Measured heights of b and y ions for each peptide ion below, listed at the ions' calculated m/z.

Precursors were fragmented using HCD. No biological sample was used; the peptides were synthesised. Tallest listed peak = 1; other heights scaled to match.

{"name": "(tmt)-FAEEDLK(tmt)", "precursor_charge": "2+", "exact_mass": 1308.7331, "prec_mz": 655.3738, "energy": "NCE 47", "data": {"376.276": [0.650, "y1"], "377.239": [1.000, "b1"], "448.276": [0.450, "b2"], "489.360": [0.700, "y2"], "577.318": [0.390, "b3"], "604.387": [0.120, "y3"], "706.361": [0.170, "b4"], "733.429": [0.070, "y4"], "821.388": [0.610, "b5"], "862.472": [0.040, "y5"], "933.509": [0.070, "y6"], "934.472": [0.030, "b6"]}}

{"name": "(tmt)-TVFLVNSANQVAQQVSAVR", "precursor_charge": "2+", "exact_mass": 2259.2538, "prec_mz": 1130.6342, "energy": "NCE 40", "data": {"175.119": [0.300, "y1"], "274.187": [0.030, "y2"], "331.218": [0.750, "b1"], "345.224": [0.050, "y3"], "430.286": [0.760, "b2"], "432.257": [0.120, "y4"], "531.325": [0.070, "y5"], "577.355": [1.000, "b3"], "659.383": [0.070, "y6"], "690.439": [0.680, "b4"], "787.442": [0.100, "y7"], "789.507": [0.320, "b5"], "858.479": [0.160, "y8"], "903.550": [0.160, "b6"], "957.548": [0.100, "y9"], "990.582": [0.080, "b7"], "1061.619": [0.080, "b8"], "1085.606": [0.070, "y10"], "1175.662": [0.080, "b9"], "1199.649": [0.120, "y11"], "1270.686": [0.130, "y12"], "1303.721": [0.050, "b10"], "1357.718": [0.210, "y13"], "1402.789": [0.040, "b11"], "1471.761": [0.380, "y14"], "1473.826": [0.020, "b12"], "1570.830": [0.290, "y15"], "1683.914": [0.180, "y16"], "1830.982": [0.160, "y17"], "1930.051": [0.060, "y18"]}}

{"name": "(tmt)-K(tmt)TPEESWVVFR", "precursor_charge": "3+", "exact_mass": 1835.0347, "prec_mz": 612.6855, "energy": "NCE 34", "data": {"175.119": [0.850, "y1"], "294.218": [0.320, "b1(2+)"], "322.187": [0.090, "y2"], "344.742": [0.690, "b2(2+)"], "421.256": [0.110, "y3"], "457.789": [0.450, "b4(2+)"], "520.324": [0.140, "y4"], "522.310": [0.460, "b5(2+)"], "565.827": [0.590, "b6(2+)"], "574.790": [0.080, "y9(2+)"], "587.428": [0.090, "b1"], "625.314": [0.030, "y10(2+)"], "658.866": [0.900, "b7(2+)"], "688.476": [0.050, "b2"], "706.404": [0.090, "y5"], "708.400": [1.000, "b8(2+)"], "757.935": [0.540, "b9(2+)"], "793.436": [0.240, "y6"], "831.469": [0.150, "b10(2+)"], "922.478": [0.150, "y7"], "1051.521": [0.030, "y8"], "1130.646": [0.020, "b6"], "1148.573": [0.250, "y9"], "1249.621": [0.060, "y10"]}}

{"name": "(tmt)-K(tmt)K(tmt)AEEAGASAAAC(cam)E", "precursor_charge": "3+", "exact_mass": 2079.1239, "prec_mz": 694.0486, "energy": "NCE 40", "data": {"148.060": [0.160, "y1"], "308.091": [0.900, "y2"], "379.128": [0.050, "y3"], "472.847": [0.050, "b2(2+)"], "508.365": [0.030, "b3(2+)"], "572.886": [0.150, "b4(2+)"], "587.428": [0.070, "b1"], "637.408": [0.320, "b5(2+)"], "672.926": [0.170, "b6(2+)"], "701.437": [0.420, "b7(2+)"], "736.956": [0.620, "b8(2+)"], "780.472": [1.000, "b9(2+)"], "815.990": [0.750, "b10(2+)"], "851.509": [0.470, "b11(2+)"], "887.027": [0.090, "b12(2+)"]}}